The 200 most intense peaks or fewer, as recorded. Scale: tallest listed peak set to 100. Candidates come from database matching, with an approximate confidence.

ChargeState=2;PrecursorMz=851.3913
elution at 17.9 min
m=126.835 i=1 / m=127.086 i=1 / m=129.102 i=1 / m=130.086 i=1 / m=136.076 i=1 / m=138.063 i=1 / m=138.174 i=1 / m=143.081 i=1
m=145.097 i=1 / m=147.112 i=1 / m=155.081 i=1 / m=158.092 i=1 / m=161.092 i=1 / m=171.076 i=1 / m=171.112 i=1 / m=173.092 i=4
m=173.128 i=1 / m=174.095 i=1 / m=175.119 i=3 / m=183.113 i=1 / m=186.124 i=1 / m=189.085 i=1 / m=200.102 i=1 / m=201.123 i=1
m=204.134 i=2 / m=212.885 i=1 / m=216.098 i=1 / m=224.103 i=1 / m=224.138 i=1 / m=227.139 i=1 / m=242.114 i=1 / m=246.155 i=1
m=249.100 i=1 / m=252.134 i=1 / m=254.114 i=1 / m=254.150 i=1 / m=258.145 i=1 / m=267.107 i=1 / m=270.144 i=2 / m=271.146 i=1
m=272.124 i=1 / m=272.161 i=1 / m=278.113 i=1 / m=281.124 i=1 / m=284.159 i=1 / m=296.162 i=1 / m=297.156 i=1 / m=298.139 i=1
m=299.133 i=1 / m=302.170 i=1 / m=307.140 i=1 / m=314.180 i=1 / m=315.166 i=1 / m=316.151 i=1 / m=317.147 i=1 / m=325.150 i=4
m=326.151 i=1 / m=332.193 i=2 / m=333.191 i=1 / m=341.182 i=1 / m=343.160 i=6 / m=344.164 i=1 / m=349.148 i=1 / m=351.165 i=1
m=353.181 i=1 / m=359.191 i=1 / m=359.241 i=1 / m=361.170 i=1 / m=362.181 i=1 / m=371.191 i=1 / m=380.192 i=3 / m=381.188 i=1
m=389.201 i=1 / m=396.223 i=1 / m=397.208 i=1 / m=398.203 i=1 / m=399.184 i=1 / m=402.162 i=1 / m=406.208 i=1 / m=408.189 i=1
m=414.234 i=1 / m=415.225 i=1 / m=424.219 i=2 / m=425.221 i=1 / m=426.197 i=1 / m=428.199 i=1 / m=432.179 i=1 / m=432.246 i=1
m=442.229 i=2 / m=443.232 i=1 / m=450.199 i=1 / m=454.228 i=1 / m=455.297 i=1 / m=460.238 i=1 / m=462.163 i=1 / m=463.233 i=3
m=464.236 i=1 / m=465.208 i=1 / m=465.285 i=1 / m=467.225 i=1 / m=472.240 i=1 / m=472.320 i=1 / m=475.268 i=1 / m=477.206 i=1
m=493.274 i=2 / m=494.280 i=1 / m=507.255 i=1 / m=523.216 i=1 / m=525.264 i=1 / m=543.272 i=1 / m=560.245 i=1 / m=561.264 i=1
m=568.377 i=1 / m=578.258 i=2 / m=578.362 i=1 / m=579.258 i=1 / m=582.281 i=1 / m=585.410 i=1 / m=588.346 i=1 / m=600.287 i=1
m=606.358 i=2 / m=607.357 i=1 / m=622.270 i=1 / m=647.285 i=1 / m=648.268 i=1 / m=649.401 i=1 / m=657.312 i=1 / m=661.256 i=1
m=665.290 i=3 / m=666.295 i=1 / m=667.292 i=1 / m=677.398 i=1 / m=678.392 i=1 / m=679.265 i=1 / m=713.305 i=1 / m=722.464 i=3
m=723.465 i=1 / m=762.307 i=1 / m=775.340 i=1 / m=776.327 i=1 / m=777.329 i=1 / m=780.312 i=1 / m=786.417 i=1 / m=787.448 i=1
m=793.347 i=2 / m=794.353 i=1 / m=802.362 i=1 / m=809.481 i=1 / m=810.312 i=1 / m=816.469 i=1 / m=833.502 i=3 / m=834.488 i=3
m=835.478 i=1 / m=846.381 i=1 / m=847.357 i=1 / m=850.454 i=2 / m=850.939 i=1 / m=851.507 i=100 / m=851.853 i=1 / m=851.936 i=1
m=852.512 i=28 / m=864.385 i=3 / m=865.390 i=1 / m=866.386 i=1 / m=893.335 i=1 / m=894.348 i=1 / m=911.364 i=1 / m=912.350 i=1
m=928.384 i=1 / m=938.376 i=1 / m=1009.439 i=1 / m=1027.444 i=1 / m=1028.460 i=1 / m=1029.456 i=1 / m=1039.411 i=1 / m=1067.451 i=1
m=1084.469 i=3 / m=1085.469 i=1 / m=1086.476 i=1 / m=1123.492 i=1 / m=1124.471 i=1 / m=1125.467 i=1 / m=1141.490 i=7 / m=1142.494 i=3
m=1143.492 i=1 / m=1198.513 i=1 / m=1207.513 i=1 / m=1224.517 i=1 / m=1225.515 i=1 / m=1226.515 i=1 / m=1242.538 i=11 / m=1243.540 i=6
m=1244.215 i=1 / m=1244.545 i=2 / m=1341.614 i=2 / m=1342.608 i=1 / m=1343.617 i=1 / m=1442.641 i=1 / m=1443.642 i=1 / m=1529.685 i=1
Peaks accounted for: 147.112: y1 | 204.134: y2 | 332.193: y3 | 463.233: y4 | 578.258: y5 | 665.290: y6 | 793.347: y7 | 864.385: y8 | 1027.444: y9 | 1084.469: y10 | 1141.490: y11 | 1242.538: y12 | 1341.614: y13 | 1442.641: y14 | 1529.685: y15 | 173.092: b2 | 361.170: b4 | 460.238: b5 | 129.102: y1-H2O | 130.086: y1-NH3 | 186.124: y2-H2O | 314.180: y3-H2O | 315.166: y3-NH3 | 560.245: y5-H2O | 647.285: y6-H2O | 648.268: y6-NH3 | 775.340: y7-H2O | 776.327: y7-NH3 | 846.381: y8-H2O | 847.357: y8-NH3 | 1009.439: y9-H2O | 1067.451: y10-NH3 | 1124.471: y11-NH3 | 1224.517: y12-H2O | 1225.515: y12-NH3 | 155.081: b2-H2O | 242.114: b3-H2O | 343.160: b4-H2O | 442.229: b5-H2O | 543.272: b6-H2O | 657.312: b8-H2O | 145.097: a2 | 432.246: a5 | 161.092: internal-TS-CO | 171.076: internal-TS-H2O | 173.128: internal-TV-CO | 183.113: internal-TV-H2O | 189.085: internal-TS | 200.102: internal-AQ | 201.123: internal-TV | 216.098: internal-QS | 258.145: internal-VTG | 278.113: internal-GGY | 284.159: internal-TVT-H2O | 302.170: internal-TVT | 349.148: internal-GGYA | 359.191: internal-TVTG | 389.201: internal-TSTV | 402.162: internal-AQSD | 450.199: internal-YAQS | 462.163: internal-QSDM | 136.076: imm. Y | 174.095: b2 isotope | 344.164: b4-H2O isotope | 443.232: b5-H2O isotope | 464.236: y4 isotope | 579.258: y5 isotope | 666.295: y6 isotope | 667.292: y6 2nd isotope | 777.329: y7-NH3 isotope | 794.353: y7 isotope | 865.390: y8 isotope | 866.386: y8 2nd isotope | 1085.469: y10 isotope | 1086.476: y10 2nd isotope | 1125.467: y11-NH3 isotope | 1142.494: y11 isotope | 1143.492: y11 2nd isotope | 1226.515: y12-NH3 isotope | 1243.540: y12 isotope | 1244.545: y12 2nd isotope | 1342.608: y13 isotope | 1343.617: y13 2nd isotope | 1443.642: y14 isotope
Putative peptide: ATSTVTGGYAQSDMQGK
Estimated confidence: secure
Chemical formula: C69H112N20O28S
Precursor mass error: +0.3 ppm
Explained intensity: 34%
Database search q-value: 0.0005
Observed mass: 1700.768 Da
Specificity: one end was not made by the enzyme
Order taken from the database: A1-T2

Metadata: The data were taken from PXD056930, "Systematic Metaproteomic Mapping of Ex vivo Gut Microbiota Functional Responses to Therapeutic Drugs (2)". Recorded for this sample: organism: human gut metagenome; material: feces (ex vivo cultured gut microbiota). Proteolysis: trypsin. These are HCD spectra acquired on Orbitrap Exploris 480.